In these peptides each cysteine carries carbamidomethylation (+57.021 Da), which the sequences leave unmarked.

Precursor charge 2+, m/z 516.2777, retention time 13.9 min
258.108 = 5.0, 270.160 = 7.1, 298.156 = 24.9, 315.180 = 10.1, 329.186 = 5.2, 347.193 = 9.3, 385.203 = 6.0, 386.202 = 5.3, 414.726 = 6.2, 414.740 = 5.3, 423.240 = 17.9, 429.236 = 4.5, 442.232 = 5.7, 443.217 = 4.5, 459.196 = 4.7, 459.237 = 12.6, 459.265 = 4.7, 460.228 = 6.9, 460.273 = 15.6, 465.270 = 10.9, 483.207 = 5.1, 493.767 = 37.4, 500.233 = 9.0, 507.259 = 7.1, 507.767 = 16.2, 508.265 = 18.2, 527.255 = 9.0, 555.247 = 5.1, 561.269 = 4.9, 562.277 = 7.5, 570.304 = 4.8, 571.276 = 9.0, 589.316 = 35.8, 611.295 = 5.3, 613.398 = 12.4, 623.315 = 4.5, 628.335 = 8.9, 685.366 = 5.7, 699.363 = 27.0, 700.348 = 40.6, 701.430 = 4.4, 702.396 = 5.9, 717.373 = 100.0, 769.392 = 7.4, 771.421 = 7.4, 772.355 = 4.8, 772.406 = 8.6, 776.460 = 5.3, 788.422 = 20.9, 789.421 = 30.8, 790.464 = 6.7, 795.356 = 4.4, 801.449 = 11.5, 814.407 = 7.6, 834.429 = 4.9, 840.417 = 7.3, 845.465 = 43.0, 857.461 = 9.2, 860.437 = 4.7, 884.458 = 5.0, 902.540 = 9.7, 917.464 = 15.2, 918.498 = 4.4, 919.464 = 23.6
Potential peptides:
1. WKQEIEAK - 99%
Elemental formula: C47H74N12O14 | Matched intensity: 52% | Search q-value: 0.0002 | Measured neutral mass: 1030.541 Da
Peak annotations:
717.373	y6
845.465	y7
700.348	y6-NH3
589.316	y5
699.363	y6-H2O
298.156	b2-NH3
508.265	p-NH3++ M+1
423.240	y7++
507.767	p-NH3++
460.273	y4
315.180	b2
347.193	y3
500.233	int QEIE
814.407	b6
414.726	y7-NH3++
685.366	b5
386.202	int KQE
329.186	y3-H2O
555.247	b4-NH3
258.108	int QE
443.217	b7++

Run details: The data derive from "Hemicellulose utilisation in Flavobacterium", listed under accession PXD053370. Sample from Flavobacterium sp. F52. Recorded for this sample: material: whole cells; medium: minimal A medium with glucose. Peptides were produced with trypsin as the protease. Acquisition instrument: Orbitrap Fusion.